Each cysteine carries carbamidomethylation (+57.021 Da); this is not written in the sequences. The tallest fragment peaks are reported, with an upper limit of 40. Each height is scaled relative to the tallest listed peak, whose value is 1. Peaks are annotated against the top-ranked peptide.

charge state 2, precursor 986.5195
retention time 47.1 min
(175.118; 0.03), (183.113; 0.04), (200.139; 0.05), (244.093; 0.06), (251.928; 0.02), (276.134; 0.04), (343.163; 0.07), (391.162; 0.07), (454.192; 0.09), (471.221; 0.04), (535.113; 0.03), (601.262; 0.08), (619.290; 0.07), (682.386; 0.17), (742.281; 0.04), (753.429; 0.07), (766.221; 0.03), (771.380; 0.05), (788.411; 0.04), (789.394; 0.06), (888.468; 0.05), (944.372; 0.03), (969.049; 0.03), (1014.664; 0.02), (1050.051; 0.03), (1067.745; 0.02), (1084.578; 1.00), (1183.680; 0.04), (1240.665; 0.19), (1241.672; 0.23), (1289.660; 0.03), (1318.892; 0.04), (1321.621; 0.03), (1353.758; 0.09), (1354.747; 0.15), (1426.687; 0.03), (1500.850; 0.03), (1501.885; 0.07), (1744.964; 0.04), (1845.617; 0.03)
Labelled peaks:
175.12,y1
200.14,a2
244.09,internal DQ
276.13,internal QF
343.16,b3
391.16,internal DQF
454.19,b4-NH3
471.22,b4
601.26,b5-NH3
682.39,y6
753.43,y7
771.38,b7-NH3
1084.58,y10
1240.67,y12
1241.67,y12 13C
1289.66,b12
1353.76,y13
1500.85,y14
Candidate peptides:
1. QVDQFLGVPYAAPPLAER isolated at M+1 (confidence 90%)
Modifications: none
Chemical formula: C91H139N23O26
Calculated mass: 1970.0262 Da
Explained intensity: 72%
Bond coverage: 8 of 17
From protein: Thyroglobulin (TG, P01266)
Protein positions: 2224-2241
Residues the ladder does not order: Q1-D3, G7-V8, P9-A11, P13-E17

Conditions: The sample is from Homo sapiens. Proteins were proteolysed with trypsin. Fragmented by HCD.